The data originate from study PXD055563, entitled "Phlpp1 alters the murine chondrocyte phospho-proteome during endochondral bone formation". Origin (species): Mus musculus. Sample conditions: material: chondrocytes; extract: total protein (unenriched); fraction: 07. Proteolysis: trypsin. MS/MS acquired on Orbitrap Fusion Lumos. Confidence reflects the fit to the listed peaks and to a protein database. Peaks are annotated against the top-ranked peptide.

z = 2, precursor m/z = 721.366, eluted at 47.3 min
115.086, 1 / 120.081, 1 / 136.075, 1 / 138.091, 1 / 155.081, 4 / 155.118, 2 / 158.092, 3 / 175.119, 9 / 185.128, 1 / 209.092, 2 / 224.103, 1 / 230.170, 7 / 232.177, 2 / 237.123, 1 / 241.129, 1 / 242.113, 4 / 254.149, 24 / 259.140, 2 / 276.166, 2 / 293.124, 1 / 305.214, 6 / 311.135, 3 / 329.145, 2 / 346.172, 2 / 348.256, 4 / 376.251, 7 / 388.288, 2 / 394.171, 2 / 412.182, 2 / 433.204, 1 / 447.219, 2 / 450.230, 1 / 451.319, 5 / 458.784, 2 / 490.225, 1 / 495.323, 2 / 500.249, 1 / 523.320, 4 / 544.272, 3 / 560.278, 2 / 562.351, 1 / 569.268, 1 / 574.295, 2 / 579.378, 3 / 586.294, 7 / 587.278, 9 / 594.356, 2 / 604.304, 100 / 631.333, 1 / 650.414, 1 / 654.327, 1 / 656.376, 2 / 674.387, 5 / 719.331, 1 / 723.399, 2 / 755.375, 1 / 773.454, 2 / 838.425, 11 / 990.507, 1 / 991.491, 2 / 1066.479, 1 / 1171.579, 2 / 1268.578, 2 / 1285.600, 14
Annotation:
* 175.119 = y1
* 276.166 = y2
* 450.230 = y4
* 604.304 = y6
* 719.331 = y7
* 1066.479 = y10
* 376.251 = b1
* 523.320 = b2
* 594.356 = b3
* 723.399 = b4
* 838.425 = b5
* 158.092 = y1-NH3
* 259.140 = y2-NH3
* 346.172 = y3-NH3
* 433.204 = y4-NH3
* 490.225 = y5-NH3
* 586.294 = y6-H2O
* 587.278 = y6-NH3
* 348.256 = a1
* 495.323 = a2
* 155.081 = int. PG
* 224.103 = int. PGS-H2O
* 242.113 = int. PGS
* 329.145 = int. PGSS
* 120.081 = F immonium
* 305.214 = intact tag
Leading candidate: (tmtpro)-AFAEDPGSSTR
Estimated confidence: 99%
Close rivals: none
PTMs: a TMTpro tag on the N-terminus
Chemical formula: C55[13C]7H97N15[15N]2O22
Theoretical neutral mass: 1440.7170 Da
Share of listed intensity explained: 63%
Cleavages seen: 8 of 10
Precursor neutral mass: 1440.717 Da
Order not shown by the fragments: P6-G7